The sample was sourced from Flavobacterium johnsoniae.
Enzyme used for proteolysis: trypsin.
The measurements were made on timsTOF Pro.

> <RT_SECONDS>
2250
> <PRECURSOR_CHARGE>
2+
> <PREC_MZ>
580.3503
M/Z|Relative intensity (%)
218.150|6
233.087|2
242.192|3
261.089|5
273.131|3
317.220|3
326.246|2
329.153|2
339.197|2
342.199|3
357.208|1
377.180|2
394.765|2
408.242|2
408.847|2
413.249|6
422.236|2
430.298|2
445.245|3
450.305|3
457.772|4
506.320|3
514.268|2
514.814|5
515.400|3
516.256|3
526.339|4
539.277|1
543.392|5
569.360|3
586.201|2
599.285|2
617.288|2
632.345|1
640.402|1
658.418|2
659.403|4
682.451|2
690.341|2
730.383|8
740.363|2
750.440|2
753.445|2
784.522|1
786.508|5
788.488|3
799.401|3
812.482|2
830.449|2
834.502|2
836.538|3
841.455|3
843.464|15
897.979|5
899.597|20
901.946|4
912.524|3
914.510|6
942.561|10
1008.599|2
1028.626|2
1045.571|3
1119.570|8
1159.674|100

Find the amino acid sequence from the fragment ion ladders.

The 2+ precursor ion, m/z 580.3503, has neutral mass 1158.686 Da.

y ladder (C-terminus first), start = water + proton (19.018):
y2 218.150: +199.132 = maybe A + K; order not shown
y3 317.220: +99.070 = V
y4 430.298: +113.078 = L/I
y5 543.392: +113.094 = L/I
y6 658.418: +115.026 = D
y7 786.508: +128.090 = K
y8 899.597: +113.089 = L/I
y9 1028.626: +129.029 = E
Difference between MH+ and the last y ion: 131.07 = M

b ladder, read from the N-terminal end, beginning with a proton (1.007):
b2 261.089: +260.082 = maybe E + M; order not shown
b(n) 617.288: +356.199 = a gap of unknown composition
b(n) 730.383: +113.095 = L/I
b(n) 843.464: +113.081 = L/I
What is left from the last b ion to MH+ less water: 298.22 = a gap of unknown composition

Combined: MELKDLLV[199.132 Da]. These steps give only the mass of each gap. L is written for L/I.

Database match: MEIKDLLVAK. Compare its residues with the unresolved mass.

199.132 = AK (calculated 199.132)
The peptide's calculated mass is 1158.668 Da.

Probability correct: 90%
Assignments:
y2 218.150
b2 261.089
y3 317.220
int LLV 326.246
b7(2+) 422.236
y4 430.298
y8(2+) 450.305
y9(2+) 514.814
y5 543.392
b5-H2O 599.285
b5 617.288
y6-H2O 640.402
y6 658.418
b6 730.383
y7 786.508
b7 843.464
y8 899.597
y9 1028.626
prec 1159.674